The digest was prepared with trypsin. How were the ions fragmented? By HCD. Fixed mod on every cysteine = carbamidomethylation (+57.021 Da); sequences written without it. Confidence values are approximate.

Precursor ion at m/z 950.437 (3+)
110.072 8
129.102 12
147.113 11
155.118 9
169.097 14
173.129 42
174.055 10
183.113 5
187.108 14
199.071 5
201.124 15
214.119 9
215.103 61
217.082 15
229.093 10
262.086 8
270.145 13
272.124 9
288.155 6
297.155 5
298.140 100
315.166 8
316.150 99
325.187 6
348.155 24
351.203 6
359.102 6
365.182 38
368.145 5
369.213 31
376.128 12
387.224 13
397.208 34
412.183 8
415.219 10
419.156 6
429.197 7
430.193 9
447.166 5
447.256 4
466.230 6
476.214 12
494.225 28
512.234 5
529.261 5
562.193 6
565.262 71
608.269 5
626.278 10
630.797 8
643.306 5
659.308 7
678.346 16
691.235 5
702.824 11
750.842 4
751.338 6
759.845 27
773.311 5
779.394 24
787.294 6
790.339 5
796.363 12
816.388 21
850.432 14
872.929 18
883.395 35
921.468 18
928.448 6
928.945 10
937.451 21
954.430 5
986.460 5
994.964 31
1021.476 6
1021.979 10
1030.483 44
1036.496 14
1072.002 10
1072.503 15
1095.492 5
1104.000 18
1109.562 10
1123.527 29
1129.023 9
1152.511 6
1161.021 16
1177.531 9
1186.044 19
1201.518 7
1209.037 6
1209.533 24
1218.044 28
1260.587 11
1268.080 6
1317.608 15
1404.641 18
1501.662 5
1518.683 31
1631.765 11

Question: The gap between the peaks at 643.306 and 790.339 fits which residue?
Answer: The spacing comes out at 147.033. That corresponds to methionine (M) with oxidation, residue mass 147.035.

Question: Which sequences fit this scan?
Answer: VDTVNNM(ox)ADELINSGHSDAATIAEW(diox)K
Match confidence: 0.90

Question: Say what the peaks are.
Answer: 110.07 = imm. H, 129.10 = y1-H2O, 147.11 = y1, 173.13 = int TV-CO, 183.11 = int TV-H2O, 187.11 = a2, 199.07 = int DT-H2O, 201.12 = int TV, 214.12 = int VN, 215.10 = b2, 217.08 = int DT, 229.09 = int NN, 262.09 = int NM(ox), 288.16 = a3, 297.16 = int TVN-H2O, 298.14 = b3-H2O, 315.17 = int TVN, 316.15 = b3, 348.16 = y2-NH3, 365.18 = y2, 376.13 = int NNM(ox), 387.22 = a4, 397.21 = b4-H2O, 415.22 = b4, 419.16 = int AEW(diox), 429.20 = int ADEL, 430.19 = int DTVN, 447.17 = int NNM(ox)A, 476.21 = y3-H2O, 494.23 = y3, 512.23 = b5-NH3, 529.26 = b5, 565.26 = y4, 626.28 = b6-NH3, 630.80 = y11^2, 643.31 = b6, 659.31 = y12^2, 678.35 = y5, 702.82 = y13^2, 750.84 = y14-H2O^2, 751.34 = y14-NH3^2, 759.85 = y14^2, 773.31 = b7-NH3, 779.39 = y6, 790.34 = b7, 816.39 = y15^2, 850.43 = y7, 872.93 = y16^2, 921.47 = y8, 928.45 = y17-H2O^2, 928.95 = y17-NH3^2, 937.45 = y17^2, 994.96 = y18^2, 1021.48 = y19-H2O^2, 1021.98 = y19-NH3^2, 1030.48 = y19^2, 1036.50 = y9, 1072.00 = y20-CH4SO^2, 1072.50 = y20-CH4SO^2 13C, 1095.49 = y20-NH3^2, 1104.00 = y20^2, 1123.53 = y10, 1129.02 = y21-CH4SO^2, 1152.51 = y21-NH3^2, 1161.02 = y21^2, 1186.04 = y22-CH4SO^2, 1209.04 = y22-H2O^2, 1209.53 = y22-NH3^2, 1218.04 = y22^2, 1260.59 = y11, 1317.61 = y12, 1404.64 = y13, 1501.66 = y14-NH3, 1518.68 = y14, 1631.77 = y15

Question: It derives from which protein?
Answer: Spectrin beta chain, non-erythrocytic 1 (Sptbn1, Q62261), residues 1755 to 1780.

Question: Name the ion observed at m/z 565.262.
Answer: Assignment for m/z 565.262: y4, i.e. the last 4 residues (AEWK), charge 1+.

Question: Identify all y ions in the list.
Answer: y1, y2, y3, y4, y5, y6, y7, y8, y9, y10, y11, y12, y13, y14, y15, y16, y17, y18, y19, y20, y21 and y22.

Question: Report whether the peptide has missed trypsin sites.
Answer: Missed sites: 0.